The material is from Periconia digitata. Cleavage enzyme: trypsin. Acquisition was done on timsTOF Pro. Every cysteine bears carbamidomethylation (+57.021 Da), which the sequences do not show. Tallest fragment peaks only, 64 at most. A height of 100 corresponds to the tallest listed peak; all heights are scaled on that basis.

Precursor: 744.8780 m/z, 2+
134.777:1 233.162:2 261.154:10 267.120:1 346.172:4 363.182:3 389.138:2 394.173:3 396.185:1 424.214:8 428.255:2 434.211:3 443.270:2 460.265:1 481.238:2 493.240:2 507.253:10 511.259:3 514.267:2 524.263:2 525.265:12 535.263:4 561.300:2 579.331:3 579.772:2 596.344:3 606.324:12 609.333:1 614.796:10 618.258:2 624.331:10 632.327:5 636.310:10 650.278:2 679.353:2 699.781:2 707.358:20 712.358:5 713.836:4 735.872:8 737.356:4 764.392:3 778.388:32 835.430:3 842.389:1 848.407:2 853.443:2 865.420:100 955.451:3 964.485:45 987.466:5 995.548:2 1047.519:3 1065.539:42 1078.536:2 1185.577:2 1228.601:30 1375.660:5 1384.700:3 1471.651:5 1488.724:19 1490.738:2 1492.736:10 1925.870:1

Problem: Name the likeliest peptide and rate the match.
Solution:
1) IFYTVSAATTADTK (confidence 0.99)

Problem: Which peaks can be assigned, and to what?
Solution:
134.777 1 none
233.162 2 a2
261.154 10 b2
267.120 1 none
346.172 4 none
363.182 3 y3
389.138 2 none
394.173 3 none
396.185 1 none
424.214 8 y9-H2O(2+)
428.255 2 none
434.211 3 none
443.270 2 none
460.265 1 none
481.238 2 none
493.240 2 none
507.253 10 b4-H2O
511.259 3 none
514.267 2 none
524.263 2 y11-H2O(2+)
525.265 12 b4
535.263 4 y5
561.300 2 none
579.331 3 none
579.772 2 none
596.344 3 none
606.324 12 b5-H2O
609.333 1 none
614.796 10 y12(2+)
618.258 2 none
624.331 10 b5
632.327 5 none
636.310 10 y6
650.278 2 none
679.353 2 none
699.781 2 none
707.358 20 y7
712.358 5 none
713.836 4 none
735.872 8 precursor-H2O(2+)
737.356 4 none
764.392 3 b7-H2O
778.388 32 y8
835.430 3 b8-H2O
842.389 1 none
848.407 2 y9-NH3
853.443 2 b8
865.420 100 y9
955.451 3 none
964.485 45 y10
987.466 5 none
995.548 2 none
1047.519 3 y11-H2O
1065.539 42 y11
1078.536 2 none
1185.577 2 none
1228.601 30 y12
1375.660 5 y13
1384.700 3 none
1471.651 5 none
1488.724 19 none
1490.738 2 none
1492.736 10 none
1925.870 1 none